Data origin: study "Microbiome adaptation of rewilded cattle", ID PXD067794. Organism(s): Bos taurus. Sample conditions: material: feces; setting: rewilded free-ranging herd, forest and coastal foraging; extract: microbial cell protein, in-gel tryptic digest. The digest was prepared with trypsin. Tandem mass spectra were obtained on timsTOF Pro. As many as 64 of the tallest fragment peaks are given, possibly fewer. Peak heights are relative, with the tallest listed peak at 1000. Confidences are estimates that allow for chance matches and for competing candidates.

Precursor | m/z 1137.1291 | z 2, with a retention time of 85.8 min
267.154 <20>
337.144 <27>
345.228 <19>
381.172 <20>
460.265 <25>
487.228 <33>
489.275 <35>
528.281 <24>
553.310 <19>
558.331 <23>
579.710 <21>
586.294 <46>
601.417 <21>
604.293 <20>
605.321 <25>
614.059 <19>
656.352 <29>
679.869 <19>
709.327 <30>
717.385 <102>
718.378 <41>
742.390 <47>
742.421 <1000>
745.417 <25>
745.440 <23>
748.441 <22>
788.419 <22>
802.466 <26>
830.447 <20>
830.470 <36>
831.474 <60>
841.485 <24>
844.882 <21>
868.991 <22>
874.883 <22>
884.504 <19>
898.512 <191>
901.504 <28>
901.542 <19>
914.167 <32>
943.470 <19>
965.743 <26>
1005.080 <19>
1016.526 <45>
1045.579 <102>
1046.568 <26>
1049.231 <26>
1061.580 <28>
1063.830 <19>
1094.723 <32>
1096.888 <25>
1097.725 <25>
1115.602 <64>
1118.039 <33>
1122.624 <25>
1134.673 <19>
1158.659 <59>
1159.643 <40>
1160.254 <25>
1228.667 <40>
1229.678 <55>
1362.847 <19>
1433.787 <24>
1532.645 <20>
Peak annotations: y3 +VAR = 345.228; y5 +VN = 558.331; y7 +PS = 742.421; y8 +V = 841.485; y9 +G = 898.512; y10 +F = 1045.579; y11 +L = 1158.659; b4 = 489.275; b5 +D = 604.293; b6 +L = 717.385; b7 +I = 830.470; b8 +A = 901.504; b9 +D = 1016.526; b10 +V = 1115.602; b11 +L = 1228.667; b5-H2O = 586.294; a7 = 802.466; b11 iso1 = 1229.678
Best hit: DLFLDLIADVLFGVPSVNVAR (prob. 99%)
Molecular formula: C106H169N25O30
Calculated mass: 2272.2467 Da
Error: -1.4 ppm
Explained intensity: 62%
Cleavages seen: 13 of 20
Protein: Carboxylic ester hydrolase (CES1, A0AAA9TXG6)
Residues: 410-430
Taxon: Bos taurus
Order not shown by the fragments: D1-L4, P15-S16, V17-N18, V19-R21